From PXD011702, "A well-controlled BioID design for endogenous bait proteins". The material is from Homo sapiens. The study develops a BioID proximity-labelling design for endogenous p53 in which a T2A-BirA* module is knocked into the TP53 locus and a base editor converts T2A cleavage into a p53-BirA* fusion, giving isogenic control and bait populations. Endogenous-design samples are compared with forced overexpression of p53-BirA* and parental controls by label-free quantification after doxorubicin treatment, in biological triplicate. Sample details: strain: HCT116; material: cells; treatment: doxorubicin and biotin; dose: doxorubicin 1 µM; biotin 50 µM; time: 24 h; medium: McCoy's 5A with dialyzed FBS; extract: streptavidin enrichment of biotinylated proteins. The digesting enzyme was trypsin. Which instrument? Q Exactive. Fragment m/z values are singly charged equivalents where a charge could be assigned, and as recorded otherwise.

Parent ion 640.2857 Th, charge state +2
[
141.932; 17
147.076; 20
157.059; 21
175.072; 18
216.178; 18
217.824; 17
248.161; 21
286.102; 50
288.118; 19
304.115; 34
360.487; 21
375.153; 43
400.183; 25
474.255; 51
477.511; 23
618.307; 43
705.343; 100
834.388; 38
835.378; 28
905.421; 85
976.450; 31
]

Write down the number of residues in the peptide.
Length: 13 residues.

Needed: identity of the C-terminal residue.
Lysine, i.e. K.

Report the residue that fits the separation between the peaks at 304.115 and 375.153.
Here the gap is 71.038, a match for alanine (A) with its residue mass of 71.037.

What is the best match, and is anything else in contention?
SSEAAESGSPETK
Reliability: confident
Runners-up: -

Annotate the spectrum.
  248.16 y2
  474.26 y4
  618.31 y6
  705.34 y7
  834.39 y8
  905.42 y9
  976.45 y10
  175.07 b2
  304.12 b3
  375.15 b4
  157.06 b2-H2O
  286.10 b3-H2O
  147.08 a2
  288.12 int(SEA)